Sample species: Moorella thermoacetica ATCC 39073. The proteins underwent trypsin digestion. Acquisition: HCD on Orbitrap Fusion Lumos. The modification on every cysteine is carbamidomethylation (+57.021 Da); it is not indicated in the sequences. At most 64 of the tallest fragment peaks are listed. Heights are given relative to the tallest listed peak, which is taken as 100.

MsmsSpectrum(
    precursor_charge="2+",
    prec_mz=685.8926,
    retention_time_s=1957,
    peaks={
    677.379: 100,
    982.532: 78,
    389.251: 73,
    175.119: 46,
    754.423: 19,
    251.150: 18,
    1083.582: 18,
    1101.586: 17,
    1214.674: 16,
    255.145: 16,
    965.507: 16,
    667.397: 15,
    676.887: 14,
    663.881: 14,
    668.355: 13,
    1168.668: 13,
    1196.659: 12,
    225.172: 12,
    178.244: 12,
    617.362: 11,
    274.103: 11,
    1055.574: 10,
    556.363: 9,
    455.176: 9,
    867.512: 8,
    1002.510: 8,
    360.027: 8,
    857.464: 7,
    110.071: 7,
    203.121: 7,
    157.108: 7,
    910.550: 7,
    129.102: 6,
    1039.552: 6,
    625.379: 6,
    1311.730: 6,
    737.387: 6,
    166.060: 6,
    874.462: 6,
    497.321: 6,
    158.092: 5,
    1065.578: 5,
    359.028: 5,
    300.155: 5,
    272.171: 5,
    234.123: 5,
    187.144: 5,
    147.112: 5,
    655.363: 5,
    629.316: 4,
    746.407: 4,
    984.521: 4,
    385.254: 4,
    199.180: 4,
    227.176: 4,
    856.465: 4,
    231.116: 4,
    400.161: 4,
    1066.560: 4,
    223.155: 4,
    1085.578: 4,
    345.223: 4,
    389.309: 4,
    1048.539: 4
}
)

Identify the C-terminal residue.
That is arginine (R).

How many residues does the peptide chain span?
11 residues long.

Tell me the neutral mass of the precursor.
By the relation M = (m/z − 1.00728) × 2, M is 1369.771 Da.

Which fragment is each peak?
{"y1 +R": 175.119, "y3 +TI": 389.251, "y5 +ID": 617.362, "y6 +E": 746.407, "y7 +Q": 874.462, "y8 +Q": 1002.510, "y9 +V": 1101.586, "y10 +I": 1214.674, "b4": 497.321, "b5 +Q": 625.379, "b6 +E": 754.423, "b7 +I": 867.512, "b8 +D": 982.532, "b9 +T": 1083.582, "b10 +I": 1196.659, "y1-H2O": 157.108, "y1-NH3": 158.092, "y7-H2O": 856.465, "y8-H2O": 984.521, "b6-NH3": 737.387, "b8-NH3": 965.507, "b9-H2O": 1065.578, "b9-NH3": 1066.560, "a10": 1168.668, "precursor-H2O²⁺": 676.887, "precursor-NH3²⁺": 677.379}

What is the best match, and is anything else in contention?
* RIVQQEIDTIR	99%

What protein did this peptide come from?
Sulfide dehydrogenase (Flavoprotein) subunit SudA (Moth_1517, Q2RIB3), residues 191 to 201 (not unique: other genes encoding it, 1).